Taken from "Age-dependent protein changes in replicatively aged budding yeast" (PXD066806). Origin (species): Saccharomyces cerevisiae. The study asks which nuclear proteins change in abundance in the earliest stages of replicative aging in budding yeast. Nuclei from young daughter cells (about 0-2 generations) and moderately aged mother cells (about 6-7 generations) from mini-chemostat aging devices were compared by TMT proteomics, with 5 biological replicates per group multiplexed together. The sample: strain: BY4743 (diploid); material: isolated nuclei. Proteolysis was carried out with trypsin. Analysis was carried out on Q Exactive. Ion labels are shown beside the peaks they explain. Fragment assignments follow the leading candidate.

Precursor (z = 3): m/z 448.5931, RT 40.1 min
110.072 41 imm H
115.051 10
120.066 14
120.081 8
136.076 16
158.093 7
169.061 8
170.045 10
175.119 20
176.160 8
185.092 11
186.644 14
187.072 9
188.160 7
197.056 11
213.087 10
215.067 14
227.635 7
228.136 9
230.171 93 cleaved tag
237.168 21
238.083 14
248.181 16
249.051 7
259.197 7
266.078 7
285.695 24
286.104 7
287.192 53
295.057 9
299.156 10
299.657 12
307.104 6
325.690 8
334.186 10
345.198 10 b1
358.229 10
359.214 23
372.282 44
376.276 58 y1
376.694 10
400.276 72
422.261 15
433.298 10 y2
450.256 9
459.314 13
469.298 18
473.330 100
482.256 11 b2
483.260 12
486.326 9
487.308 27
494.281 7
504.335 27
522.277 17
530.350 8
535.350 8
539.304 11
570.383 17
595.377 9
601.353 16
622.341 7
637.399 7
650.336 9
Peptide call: (tmt)-DHNITTGK(tmt)
Match probability: 0.60
Neutral mass: 1342.757 Da